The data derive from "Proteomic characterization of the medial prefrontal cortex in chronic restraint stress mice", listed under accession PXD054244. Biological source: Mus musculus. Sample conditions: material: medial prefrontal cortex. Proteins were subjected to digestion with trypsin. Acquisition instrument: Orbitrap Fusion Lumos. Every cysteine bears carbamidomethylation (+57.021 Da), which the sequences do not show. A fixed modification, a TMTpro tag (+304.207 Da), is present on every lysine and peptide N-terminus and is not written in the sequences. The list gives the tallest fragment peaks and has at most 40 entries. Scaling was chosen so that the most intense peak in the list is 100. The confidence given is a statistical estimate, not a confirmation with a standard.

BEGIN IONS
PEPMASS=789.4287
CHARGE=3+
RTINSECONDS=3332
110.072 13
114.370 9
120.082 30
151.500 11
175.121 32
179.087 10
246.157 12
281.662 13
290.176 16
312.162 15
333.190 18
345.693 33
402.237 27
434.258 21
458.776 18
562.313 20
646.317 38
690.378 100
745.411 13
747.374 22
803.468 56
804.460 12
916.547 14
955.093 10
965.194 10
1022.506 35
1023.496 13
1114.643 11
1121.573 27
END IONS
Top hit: EQQLLESLVFQTPTDASR (near certain)
Mods: only the fixed ones | Precursor error: +8.1 ppm | Explained intensity: 63% | Backbone bonds with an ion: 11 of 17 | Residues the ladder does not order: E6-L8, F10-Q11, P13-D15, A16-S17
Assignments:
  175.121 y1
  333.190 y3
  646.317 y6
  747.374 y7
  1022.506 y9
  1121.573 y10
  434.258 b1
  562.313 b2
  690.378 b3
  803.468 b4
  916.547 b5
  120.082 F immonium